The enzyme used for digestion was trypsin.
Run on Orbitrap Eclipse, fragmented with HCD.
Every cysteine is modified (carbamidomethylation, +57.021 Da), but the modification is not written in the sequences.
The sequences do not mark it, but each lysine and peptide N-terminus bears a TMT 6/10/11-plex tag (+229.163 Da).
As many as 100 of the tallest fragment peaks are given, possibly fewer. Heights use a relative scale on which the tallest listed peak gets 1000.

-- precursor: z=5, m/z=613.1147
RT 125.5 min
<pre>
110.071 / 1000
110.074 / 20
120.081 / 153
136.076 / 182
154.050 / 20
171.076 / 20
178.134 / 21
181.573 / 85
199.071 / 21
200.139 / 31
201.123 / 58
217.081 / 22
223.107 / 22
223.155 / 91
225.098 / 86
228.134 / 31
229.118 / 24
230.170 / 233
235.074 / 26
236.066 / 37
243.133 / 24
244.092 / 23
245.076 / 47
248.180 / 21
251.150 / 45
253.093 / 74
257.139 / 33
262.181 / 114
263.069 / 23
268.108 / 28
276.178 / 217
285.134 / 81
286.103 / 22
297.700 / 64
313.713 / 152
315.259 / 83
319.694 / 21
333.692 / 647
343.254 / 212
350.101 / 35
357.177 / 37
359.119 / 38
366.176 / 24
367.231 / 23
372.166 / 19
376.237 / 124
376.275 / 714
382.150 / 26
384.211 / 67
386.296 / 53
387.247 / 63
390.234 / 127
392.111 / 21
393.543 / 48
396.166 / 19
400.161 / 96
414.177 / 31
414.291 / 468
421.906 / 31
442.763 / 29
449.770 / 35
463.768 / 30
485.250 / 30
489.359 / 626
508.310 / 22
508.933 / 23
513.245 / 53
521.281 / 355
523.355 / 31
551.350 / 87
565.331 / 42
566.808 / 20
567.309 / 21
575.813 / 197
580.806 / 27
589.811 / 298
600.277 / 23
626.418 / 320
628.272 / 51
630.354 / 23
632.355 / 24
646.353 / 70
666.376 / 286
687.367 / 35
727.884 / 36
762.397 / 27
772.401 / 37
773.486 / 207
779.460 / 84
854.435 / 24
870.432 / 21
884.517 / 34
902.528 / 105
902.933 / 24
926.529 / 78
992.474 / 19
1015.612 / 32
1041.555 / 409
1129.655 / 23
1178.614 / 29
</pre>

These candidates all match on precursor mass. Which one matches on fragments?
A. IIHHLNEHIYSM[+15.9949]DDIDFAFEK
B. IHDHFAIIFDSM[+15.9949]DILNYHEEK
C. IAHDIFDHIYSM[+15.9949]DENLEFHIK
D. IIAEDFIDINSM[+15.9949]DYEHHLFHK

Candidate C, IAHDIFDHIYSM[+15.9949]DENLEFHIK.

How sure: confident
Explained peaks: 110.071 is immonium H, 376.275 is y1, 333.692 is b4(2+), 489.359 is y2, 414.291 is b2, 1041.555 is b7, 521.281 is b7(2+), 626.418 is y3, 589.811 is b8(2+), 666.376 is b4, 230.170 is tag ion, 276.178 is b3(2+), 343.254 is b1, 773.486 is y4, 136.076 is immonium Y, 120.081 is immonium F, 313.713 is y3(2+), 390.234 is b5(2+), 902.528 is y5, 400.161 is internal FDH, 223.155 is internal HI-28, 551.350 is b3, 225.098 is internal HD-28, 779.460 is b5, 315.259 is a1, 285.134 is internal FH, 926.529 is b6, 253.093 is internal HD, 646.353 is b9(2+), 387.247 is y4(2+), 201.123 is internal DI-28, 386.296 is a2, 513.245 is internal HDIF, 393.543 is b8(3+), 245.076 is internal DE, 251.150 is internal HI, 565.331 is y7(2+), 359.119 is internal DEN, 357.177 is internal ENL, 727.884 is b10(2+), 687.367 is y9(2+), 350.101 is internal SM[+15.9949]D, 884.517 is y5-18, 257.139 is internal FH-28, 1015.612 is y6, 228.134 is internal NL, 200.139 is internal NL-28, 414.177 is internal EFH, 523.355 is a3, 463.768 is b6(2+), 1178.614 is b8, 442.763 is y5-18(2+), 762.397 is b11-18(2+), 580.806 is b8-18(2+), 235.074 is internal SM[+15.9949], 366.176 is internal HDI, 243.133 is internal LE, 229.118 is internal DI, 263.069 is internal M[+15.9949]D, 244.092 is internal EN, 1129.655 is y7, 508.310 is y6(2+), 217.081 is internal DE-28, 392.111 is internal M[+15.9949]DE, 396.166 is internal EFH-18